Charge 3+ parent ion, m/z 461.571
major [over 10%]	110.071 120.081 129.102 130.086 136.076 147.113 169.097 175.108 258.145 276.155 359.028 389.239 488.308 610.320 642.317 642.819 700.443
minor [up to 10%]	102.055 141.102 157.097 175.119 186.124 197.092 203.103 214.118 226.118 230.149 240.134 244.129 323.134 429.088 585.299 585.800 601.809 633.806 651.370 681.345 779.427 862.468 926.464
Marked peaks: y1 +K 147.113 | y2 +E 276.155 | y3 +I 389.239 | y4 +V 488.308 | y5 +Y 651.370 | y6 +Q 779.427 | y7 +M(+15.99) 926.464 | y9(2+) +DK 585.299 | y10(2+) +N 642.317 | b2 +VN 214.118 | y1-H2O 129.102 | y1-NH3 130.086 | y2-H2O 258.145 | y7-CH4SO 862.468 | y10-CH4SO(2+) 610.320 | y10-NH3(2+) 633.806 | b2-NH3 197.092 | a2 186.124 | int DK 244.129 | Imm-E 102.055 | Imm-Y 136.076 | y9(2+)+i 585.800 | y10(2+)+i 642.819
Sequence: VNDKM(+15.99)QYVIEK - 99%
Calculated monoisotopic mass: 1381.6912 Da | Share of listed intensity explained: 74% | Bond coverage: 9 of 10 | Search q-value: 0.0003 | Source protein: Peptidase M16 domain protein (Cthe_0986, A3DE39) | Observed mass: 1381.691 Da | Order taken from the database: D3-K4

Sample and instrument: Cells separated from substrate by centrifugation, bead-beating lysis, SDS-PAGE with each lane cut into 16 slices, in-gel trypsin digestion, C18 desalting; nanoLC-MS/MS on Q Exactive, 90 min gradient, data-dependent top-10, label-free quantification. Experimental condition: organism: SEM1b microbial consortium (Ruminiclostridium thermocellum, Coprothermobacter proteolyticus, Methanothermobacter thermautotrophicus and others); material: cells from culture; medium: spruce cellulose medium; time: 23 h. The enzyme used for digestion was trypsin. The measurements used Q Exactive as the mass spectrometer and HCD for fragmentation.